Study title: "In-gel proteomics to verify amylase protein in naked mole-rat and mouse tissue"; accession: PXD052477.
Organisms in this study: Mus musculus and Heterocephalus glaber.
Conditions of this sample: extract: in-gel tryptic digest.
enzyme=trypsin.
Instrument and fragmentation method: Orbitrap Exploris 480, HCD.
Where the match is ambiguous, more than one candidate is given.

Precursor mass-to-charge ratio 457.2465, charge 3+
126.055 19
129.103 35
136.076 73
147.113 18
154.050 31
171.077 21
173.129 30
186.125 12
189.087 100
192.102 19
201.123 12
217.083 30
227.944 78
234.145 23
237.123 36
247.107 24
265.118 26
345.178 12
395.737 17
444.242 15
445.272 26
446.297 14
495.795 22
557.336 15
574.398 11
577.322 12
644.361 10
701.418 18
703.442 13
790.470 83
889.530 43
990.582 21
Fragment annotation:
* 147.113 = y1
* 234.145 = y2
* 446.297 = y4
* 574.398 = y5
* 703.442 = y6
* 790.470 = y7
* 395.737 = y7++
* 889.530 = y8
* 445.272 = y8++
* 990.582 = y9
* 495.795 = y9++
* 577.322 = y10++
* 217.083 = b2
* 129.103 = y1-H2O
* 189.087 = a2
* 173.129 = internal-TV-CO
* 201.123 = internal-TV
* 237.123 = internal-YT-CO
* 247.107 = internal-YT-H2O
* 265.118 = internal-YT
* 345.178 = internal-SEK
* 136.076 = immonium Y
Sequences that fit:
1. SEYTVSEKVISK [very high, 99%]
Modifications: none; Theoretical neutral mass: 1368.7137 Da; Matched intensity: 74%; Order taken from the database: S1-E2, V9-I10